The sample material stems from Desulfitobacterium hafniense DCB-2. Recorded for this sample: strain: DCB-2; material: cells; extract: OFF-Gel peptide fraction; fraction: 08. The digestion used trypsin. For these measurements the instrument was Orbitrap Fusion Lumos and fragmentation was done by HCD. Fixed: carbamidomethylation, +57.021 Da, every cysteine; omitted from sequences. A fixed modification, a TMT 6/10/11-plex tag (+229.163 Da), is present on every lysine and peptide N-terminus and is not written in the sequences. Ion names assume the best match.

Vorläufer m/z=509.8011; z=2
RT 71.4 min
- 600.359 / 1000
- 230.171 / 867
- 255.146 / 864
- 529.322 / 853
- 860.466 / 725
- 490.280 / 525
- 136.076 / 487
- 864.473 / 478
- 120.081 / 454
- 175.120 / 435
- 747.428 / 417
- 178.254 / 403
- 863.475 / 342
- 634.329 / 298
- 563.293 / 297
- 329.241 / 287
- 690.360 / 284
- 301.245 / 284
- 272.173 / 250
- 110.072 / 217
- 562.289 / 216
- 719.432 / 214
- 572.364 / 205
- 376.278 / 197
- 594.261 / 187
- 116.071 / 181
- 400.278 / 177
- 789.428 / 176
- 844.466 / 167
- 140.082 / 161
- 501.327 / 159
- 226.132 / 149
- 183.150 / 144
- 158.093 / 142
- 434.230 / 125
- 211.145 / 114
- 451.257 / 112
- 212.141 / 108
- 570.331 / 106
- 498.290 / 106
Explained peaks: 120.081: immonium F | 158.093: y(1)-NH3 | 175.120: y(1) | 230.171: tag ion | 255.146: y(2)-NH3 | 272.173: y(2) | 301.245: a(1) | 329.241: b(1) | 400.278: b(2) | 490.280: y(4) | 501.327: a(3) | 529.322: b(3) | 572.364: a(4) | 600.359: b(4) | 690.360: y(6) | 719.432: a(5) | 747.428: b(5)
Peptide candidates:
1. VAEAFPR	very strong
Modified residues: only the fixed ones
Formula: C44[13C]4H76N11[15N]O12
Theoretical neutral mass: 1017.5810 Da
Intensity explained: 57%
Bonds covered: 6 of 6
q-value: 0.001
Source protein: Xylose isomerase domain protein TIM barrel (Dhaf_4027, B8FT21)
Residues: 219-225
Measured neutral mass: 1017.588 Da
Order taken from the database: none